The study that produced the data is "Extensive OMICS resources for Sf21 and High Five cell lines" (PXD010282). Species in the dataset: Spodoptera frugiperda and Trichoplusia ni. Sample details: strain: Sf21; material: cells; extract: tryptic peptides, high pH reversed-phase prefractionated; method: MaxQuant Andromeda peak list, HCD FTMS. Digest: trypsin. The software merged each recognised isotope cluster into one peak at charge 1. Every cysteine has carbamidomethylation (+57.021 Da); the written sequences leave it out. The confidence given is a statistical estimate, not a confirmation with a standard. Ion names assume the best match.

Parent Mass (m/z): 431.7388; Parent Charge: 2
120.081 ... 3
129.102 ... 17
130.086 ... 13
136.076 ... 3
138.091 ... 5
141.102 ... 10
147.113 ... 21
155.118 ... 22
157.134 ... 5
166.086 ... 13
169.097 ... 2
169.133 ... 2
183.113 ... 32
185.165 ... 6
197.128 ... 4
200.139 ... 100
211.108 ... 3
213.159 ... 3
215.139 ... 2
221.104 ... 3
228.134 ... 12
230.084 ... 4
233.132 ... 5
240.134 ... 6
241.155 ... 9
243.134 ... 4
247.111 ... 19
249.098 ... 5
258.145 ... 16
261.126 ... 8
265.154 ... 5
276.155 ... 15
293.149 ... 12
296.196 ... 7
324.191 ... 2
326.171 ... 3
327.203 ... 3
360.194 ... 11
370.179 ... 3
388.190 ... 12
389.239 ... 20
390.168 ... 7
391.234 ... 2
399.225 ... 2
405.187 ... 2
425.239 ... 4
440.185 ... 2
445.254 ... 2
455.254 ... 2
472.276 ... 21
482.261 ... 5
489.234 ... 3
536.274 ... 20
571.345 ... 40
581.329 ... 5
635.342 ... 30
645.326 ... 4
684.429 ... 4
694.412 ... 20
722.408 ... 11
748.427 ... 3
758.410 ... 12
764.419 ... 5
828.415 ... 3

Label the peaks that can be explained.
y1 +K 147.113; y2 +E 276.155; y3 +L 389.239; y4 +M(+15.99) 536.274; y5 +V 635.342; y6 +L 748.427; b2 +NL 228.134; b3 +V 327.203; y1-H2O 129.102; y1-NH3 130.086; y2-H2O 258.145; y4-CH4SO 472.276; y5-CH4SO 571.345; y6-CH4SO 684.429; b2-NH3 211.108; a2 200.139; internal-LVM(+15.99) 360.194; internal-M(+15.99)LE 390.168; internal-VM(+15.99)LE 489.234

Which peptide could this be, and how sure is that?
1. NLVM(+15.99)LEK	confident

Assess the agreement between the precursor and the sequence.
m/z calculated: 431.7388. Resulting error: +0.1 ppm.

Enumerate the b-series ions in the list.
b2 and b3.

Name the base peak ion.
For m/z 200.139, the assignment is a2: the first 2 residues (NL), charge 1+, minus CO.